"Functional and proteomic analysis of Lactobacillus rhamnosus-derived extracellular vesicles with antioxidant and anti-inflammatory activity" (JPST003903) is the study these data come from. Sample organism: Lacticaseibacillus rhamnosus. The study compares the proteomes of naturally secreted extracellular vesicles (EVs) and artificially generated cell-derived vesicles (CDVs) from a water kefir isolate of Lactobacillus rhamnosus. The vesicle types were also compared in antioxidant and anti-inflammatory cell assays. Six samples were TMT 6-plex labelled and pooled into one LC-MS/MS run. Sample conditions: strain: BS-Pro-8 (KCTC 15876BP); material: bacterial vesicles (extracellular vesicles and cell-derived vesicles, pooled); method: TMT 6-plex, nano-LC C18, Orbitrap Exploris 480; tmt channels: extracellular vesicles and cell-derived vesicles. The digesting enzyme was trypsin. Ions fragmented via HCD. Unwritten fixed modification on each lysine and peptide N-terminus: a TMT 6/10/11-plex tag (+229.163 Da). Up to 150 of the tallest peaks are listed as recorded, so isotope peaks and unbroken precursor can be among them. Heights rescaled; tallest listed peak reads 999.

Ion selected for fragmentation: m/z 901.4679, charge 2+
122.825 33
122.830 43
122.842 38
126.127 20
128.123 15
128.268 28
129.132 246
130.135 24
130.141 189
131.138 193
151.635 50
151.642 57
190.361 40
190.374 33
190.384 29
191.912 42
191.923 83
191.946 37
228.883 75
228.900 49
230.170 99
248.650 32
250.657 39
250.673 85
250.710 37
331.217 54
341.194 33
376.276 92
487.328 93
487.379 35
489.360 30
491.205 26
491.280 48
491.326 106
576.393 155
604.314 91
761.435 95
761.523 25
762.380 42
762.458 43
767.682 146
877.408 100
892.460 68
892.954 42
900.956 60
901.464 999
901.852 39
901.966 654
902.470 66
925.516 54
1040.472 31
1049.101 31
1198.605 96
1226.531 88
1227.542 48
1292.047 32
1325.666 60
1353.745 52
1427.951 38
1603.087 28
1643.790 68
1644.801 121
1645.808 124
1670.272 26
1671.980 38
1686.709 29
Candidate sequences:
* TGTDSADYAN(deam)SIK	near certain, 99%
Chemical formula: C71[13C]8H126N16[15N]2O29 | Error: +3.6 ppm | Neutral mass: 1800.921 Da
Peak annotations:
126.127	reporter
128.123	reporter
129.132	reporter
130.135	reporter
130.141	reporter
131.138	reporter
230.170	whole tag
331.217	b1
376.276	y1
489.360	y2
576.393	y3
604.314	b4
762.380	b6
762.458	y5
877.408	b7
892.460	precursor-H2O^2
901.464	precursor^2
901.966	precursor^2 isotope
902.470	precursor^2 2nd isotope
925.516	y6
1040.472	b8
1198.605	y9
1226.531	b10
1227.542	b10 isotope